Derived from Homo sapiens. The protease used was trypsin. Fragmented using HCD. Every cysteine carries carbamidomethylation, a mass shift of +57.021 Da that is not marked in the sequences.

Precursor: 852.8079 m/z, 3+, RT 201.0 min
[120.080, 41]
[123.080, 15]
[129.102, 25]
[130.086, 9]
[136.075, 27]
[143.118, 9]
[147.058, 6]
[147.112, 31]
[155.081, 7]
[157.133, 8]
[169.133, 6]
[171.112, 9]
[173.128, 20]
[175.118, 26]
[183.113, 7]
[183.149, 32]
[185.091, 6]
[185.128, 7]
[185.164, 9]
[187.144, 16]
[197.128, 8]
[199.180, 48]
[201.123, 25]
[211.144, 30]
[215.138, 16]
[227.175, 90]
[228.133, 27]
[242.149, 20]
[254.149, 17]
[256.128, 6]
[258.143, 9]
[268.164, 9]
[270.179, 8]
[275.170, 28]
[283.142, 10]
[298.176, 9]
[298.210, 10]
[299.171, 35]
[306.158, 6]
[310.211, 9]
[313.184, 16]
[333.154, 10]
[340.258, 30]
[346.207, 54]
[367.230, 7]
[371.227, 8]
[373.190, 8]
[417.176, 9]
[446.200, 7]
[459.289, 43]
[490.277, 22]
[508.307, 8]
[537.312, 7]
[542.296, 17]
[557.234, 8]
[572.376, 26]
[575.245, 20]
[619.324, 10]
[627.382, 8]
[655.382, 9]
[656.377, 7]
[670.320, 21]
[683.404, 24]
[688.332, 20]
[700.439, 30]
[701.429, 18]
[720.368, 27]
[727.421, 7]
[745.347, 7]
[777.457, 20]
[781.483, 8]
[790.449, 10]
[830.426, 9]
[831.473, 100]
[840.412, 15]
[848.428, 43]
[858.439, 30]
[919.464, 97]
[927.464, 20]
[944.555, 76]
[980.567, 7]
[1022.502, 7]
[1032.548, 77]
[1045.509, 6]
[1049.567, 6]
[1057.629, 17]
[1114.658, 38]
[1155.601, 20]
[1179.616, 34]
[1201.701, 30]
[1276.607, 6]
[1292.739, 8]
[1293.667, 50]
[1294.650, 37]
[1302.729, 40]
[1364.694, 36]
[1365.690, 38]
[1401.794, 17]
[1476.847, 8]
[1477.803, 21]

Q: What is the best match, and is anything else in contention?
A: [+43.0058]-GTLMELGISPIVTSGLIMQLLAGAK, probability 99%

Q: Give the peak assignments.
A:
* 831.473 = y8
* 944.555 = y9
* 346.207 = y4
* 459.289 = y5
* 1302.729 = y13
* 1114.658 = y11
* 147.112 = y1
* 858.439 = b8
* 1201.701 = y12
* 700.439 = y7
* 275.170 = y3
* 572.376 = y6
* 201.123 = y2-NH3
* 129.102 = y1-H2O
* 683.404 = y7-NH3
* 670.320 = b6-H2O
* 242.149 = internal LAG
* 575.245 = b5
* 927.464 = b9-H2O
* 1155.601 = b11
* 688.332 = b6
* 1401.794 = y14
* 1057.629 = y10
* 313.184 = internal LAGA
* 840.412 = b8-H2O
* 298.210 = internal LLA
* 130.086 = y1-NH3
* 310.211 = internal PIV
* 258.143 = y3-NH3
* 298.176 = internal ISP
* 371.227 = internal LGIS
* 373.190 = internal IMQ
* 557.234 = b5-H2O
* 745.347 = b7
* 446.200 = b4